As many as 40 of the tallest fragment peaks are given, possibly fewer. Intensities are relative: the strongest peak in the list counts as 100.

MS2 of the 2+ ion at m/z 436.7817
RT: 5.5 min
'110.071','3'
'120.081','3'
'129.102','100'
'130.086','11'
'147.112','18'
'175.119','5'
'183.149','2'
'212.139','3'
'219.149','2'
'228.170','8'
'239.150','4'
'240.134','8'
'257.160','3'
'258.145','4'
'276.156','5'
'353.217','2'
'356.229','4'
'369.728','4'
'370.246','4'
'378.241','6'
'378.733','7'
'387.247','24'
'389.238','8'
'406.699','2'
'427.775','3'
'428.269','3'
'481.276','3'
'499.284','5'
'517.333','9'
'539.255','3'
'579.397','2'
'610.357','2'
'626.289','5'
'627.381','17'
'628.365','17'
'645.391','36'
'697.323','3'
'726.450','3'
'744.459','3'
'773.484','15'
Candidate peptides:
- VKQKLEK	confident
Monoisotopic mass: 871.5491 Da | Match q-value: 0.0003
Fragment matches: 129.10 is y1-H2O, 130.09 is y1-NH3, 147.11 is y1, 228.17 is b2, 257.16 is int. KQ, 258.15 is y2-H2O, 276.16 is y2, 356.23 is b3, 370.25 is int. QKL, 378.24 is y6-H2O^2, 378.73 is y6-NH3^2, 387.25 is y6^2, 389.24 is y3, 427.78 is p-H2O^2, 428.27 is p-NH3^2, 499.28 is int. QKLE, 517.33 is y4, 579.40 is b5-H2O, 627.38 is y5-H2O, 628.37 is y5-NH3, 645.39 is y5, 726.45 is b6, 773.48 is y6

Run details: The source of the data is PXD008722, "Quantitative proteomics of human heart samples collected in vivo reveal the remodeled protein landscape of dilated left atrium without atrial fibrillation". Sample source (organism): Homo sapiens. Conditions of this sample: material: right atrium biopsy; clinical group: mitral valve regurgitation; fraction: 4. The proteins were cleaved with trypsin. Instrument = Q Exactive; fragmentation = HCD.